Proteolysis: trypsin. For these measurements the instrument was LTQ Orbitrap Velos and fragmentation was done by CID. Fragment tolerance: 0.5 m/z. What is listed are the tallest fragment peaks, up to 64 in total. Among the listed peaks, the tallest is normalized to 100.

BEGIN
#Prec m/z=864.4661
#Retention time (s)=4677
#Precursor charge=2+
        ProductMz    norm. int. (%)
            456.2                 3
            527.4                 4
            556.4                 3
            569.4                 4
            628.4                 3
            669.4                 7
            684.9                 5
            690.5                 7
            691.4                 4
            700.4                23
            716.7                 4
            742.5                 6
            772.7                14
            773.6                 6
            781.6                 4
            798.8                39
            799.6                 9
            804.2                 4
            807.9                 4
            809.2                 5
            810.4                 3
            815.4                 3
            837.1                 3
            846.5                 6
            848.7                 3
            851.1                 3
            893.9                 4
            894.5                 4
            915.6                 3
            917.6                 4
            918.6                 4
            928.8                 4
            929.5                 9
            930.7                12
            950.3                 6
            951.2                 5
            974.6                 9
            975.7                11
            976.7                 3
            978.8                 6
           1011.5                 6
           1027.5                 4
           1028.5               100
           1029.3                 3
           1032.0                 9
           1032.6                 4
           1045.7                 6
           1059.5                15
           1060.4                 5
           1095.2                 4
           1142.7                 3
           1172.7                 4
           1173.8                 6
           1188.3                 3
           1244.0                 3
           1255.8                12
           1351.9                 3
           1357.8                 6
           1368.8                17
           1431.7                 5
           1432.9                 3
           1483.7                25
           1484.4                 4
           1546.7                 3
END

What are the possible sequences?
DAALNAIEMVNLLDII
Estimated confidence: very high, 99%
Could also be: none close

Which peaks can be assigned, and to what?
556.4: b6
669.4: b7
700.4: y6
798.8: b8
929.5: b9
930.7: y8
1011.5: b10-NH3
1028.5: b10
1059.5: y9
1060.4: y9 isotope
1142.7: b11
1172.7: y10
1255.8: b12
1357.8: y12
1368.8: b13
1483.7: b14

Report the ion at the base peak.
The signal at m/z 1028.5 is annotated b10: the first 10 residues (DAALNAIEMV), charge 1+.

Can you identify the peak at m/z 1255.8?
m/z 1255.8 is assigned as b12, that is, the first 12 residues (DAALNAIEMVNL), charge 1+.